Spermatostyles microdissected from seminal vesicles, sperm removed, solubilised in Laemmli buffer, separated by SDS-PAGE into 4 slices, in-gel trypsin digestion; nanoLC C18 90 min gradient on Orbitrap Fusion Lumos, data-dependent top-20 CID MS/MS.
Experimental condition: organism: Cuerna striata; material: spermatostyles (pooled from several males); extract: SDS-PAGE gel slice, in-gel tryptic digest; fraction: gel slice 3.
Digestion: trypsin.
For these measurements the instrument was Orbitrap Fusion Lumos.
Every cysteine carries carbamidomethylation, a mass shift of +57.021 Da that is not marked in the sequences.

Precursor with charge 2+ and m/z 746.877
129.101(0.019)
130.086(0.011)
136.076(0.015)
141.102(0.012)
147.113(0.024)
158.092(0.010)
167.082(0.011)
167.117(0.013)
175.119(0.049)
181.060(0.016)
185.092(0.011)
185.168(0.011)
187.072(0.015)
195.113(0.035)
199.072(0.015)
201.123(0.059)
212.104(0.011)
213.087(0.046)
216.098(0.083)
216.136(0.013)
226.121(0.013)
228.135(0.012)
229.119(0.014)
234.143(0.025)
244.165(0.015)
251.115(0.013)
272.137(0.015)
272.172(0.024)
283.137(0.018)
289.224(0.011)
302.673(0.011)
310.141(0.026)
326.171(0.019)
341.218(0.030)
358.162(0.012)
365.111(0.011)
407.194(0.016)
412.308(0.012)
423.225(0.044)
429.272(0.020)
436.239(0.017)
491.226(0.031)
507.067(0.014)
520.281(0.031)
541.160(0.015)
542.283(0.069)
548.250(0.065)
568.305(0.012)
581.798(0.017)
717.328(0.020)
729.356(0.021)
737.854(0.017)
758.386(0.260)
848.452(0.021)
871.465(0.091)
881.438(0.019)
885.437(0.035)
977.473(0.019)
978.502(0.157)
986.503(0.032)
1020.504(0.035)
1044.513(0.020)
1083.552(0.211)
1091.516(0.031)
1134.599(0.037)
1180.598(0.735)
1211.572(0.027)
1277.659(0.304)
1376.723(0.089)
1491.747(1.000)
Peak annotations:
147.11,y1 +K
234.14,y2 +S
491.23,y4 +PC
548.25,y5 +G
758.39,y7 +PL
871.47,y8 +L
436.24,y8++
986.50,y9 +D
1083.55,y10 +P
542.28,y10++
1180.60,y11 +P
1277.66,y12 +P
216.10,b2 +SQ
129.10,y1-H2O
130.09,y1-NH3
216.14,y2-H2O
581.80,y11-H2O++
199.07,b2-NH3
167.12,int(PP-CO)
185.09,int(PD-CO)
195.11,int(PP)
201.12,int(DL-CO)
213.09,int(PD)
229.12,int(DL)
310.14,int(PPD)
326.17,int(PDL)
407.19,int(PPPD)
423.23,int(PPDL)
520.28,int(PPPDL)
Top hit: SQPPPDLPLGPCSK
Posterior probability: 99%
Calculated monoisotopic mass: 1491.7392 Da
Explained intensity: 54%
Backbone bonds with an ion: 10 of 13
Source protein: NADH dehydrogenase [ubiquinone] 1 alpha subcomplex subunit 7 (g.14572, A0A1B6EN85)
Location: 55-68
Order not shown by the fragments: S1-Q2, P8-L9, P11-C12